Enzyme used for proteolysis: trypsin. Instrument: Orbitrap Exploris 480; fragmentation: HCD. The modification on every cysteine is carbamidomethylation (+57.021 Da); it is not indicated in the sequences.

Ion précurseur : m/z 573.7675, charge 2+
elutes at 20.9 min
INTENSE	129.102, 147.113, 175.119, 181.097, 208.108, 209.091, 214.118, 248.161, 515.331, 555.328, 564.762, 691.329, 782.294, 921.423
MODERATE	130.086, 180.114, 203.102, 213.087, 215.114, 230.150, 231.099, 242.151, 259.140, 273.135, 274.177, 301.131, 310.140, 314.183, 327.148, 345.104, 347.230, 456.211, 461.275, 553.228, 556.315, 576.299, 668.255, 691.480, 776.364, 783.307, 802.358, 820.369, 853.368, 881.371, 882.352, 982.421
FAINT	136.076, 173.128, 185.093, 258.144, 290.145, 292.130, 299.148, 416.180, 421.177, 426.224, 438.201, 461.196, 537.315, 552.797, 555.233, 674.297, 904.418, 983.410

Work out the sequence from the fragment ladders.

The precursor ion (m/z 573.7675, charge 2+) has a neutral mass of 1145.520 Da.

The y ladder begins at 19.018 (water plus a proton) and is read from the C-terminus:
y1 147.113: +128.095 = K
y2 248.161: +101.048 = T
y3 347.230: +99.069 = V
y4 461.275: +114.045 = N
y5 576.299: +115.024 = D
y6 691.329: +115.030 = a gap consistent with D
y7 820.369: +129.040 = E
y8 921.423: +101.054 = T
MH+ - last y ion: 225.10 = a gap consistent with P + Q

These singly charged ions give only part of the sequence: [225.10]TE[115.030]DNVTK.

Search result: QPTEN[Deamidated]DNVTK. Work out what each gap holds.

225.10 Da is QP, whose residues add up to 225.111.
115.030 Da is N[Deamidated], whose residues add up to 115.027.
The whole peptide comes to 1145.520 Da, against 1145.520 measured.

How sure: 98%
What each peak is:
129.102 → y1-H2O
130.086 → y1-NH3
147.113 → y1
203.102 → int(TE-CO)
208.108 → b2-H2O
209.091 → b2-NH3
213.087 → int(TE-H2O)
214.118 → int(NV)
230.150 → y2-H2O
231.099 → int(TE)
248.161 → y2
310.140 → b3-NH3
345.104 → int(N[Deamidated]DN)
347.230 → y3
438.201 → b4-H2O
456.211 → b4
461.275 → y4
553.228 → b5-H2O
564.762 → prec-H2O 2+
576.299 → y5
668.255 → b6-H2O
674.297 → y6-NH3
691.329 → y6
782.294 → b7-H2O
802.358 → y7-H2O
820.369 → y7
881.371 → b8-H2O
882.352 → b8-NH3
921.423 → y8
982.421 → b9-H2O